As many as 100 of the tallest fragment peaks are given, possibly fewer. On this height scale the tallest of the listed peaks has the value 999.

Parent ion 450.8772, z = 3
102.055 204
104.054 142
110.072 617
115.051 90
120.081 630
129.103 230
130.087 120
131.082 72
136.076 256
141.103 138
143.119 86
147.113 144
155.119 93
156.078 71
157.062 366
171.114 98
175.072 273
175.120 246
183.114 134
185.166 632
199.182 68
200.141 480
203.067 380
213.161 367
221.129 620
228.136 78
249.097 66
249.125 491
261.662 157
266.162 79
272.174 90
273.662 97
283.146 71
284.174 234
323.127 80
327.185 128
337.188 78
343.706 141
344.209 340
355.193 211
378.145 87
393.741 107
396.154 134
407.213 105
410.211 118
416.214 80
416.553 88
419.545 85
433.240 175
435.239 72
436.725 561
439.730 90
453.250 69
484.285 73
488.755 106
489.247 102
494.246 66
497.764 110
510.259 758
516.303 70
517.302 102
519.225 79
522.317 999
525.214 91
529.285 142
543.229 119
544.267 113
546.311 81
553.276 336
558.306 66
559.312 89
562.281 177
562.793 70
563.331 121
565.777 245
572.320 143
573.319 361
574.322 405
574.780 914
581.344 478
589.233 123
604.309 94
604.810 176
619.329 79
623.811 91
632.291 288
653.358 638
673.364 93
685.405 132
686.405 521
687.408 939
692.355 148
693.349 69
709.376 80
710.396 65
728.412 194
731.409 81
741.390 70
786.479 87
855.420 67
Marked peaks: {"immonium E": 102.055, "immonium F": 120.081, "immonium Y": 136.076, "a(2)": 175.072, "y(1)": 175.120, "b(2)": 203.067, "y(5)++": 273.662, "y(6)++": 355.193, "y(7)++": 436.725, "y(8)++": 510.259, "y(5)-NH3": 529.285, "y(5)": 546.311, "y(9)-H2O++": 565.777, "y(9)++": 574.780, "y(10)++": 632.291, "y(6)-NH3": 692.355, "y(6)": 709.376, "y(7)-NH3": 855.420}
Match: SDEFYYGTGRR
Conf.: confident, 99%
Other candidates: nothing close
Monoisotopic mass: 1349.6000 Da | Precursor error: +7.2 ppm | Explained intensity: 26% | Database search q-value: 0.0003 | Source protein: Small ribosomal subunit protein uS9 (rpsI, A0A4P6HSB2) | Residues: 2-12 | Order not fixed by the main ion series: G7-R10

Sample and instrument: The sample: material: cells; genotype: wild type; treatment: electron donor: methanol; dose: 20 mM; medium: sulfate basal medium with cobalt and vitamin B12; time: mid-exponential phase. Enzyme: trypsin. Fragmentation: HCD; instrument: Orbitrap Exploris 480.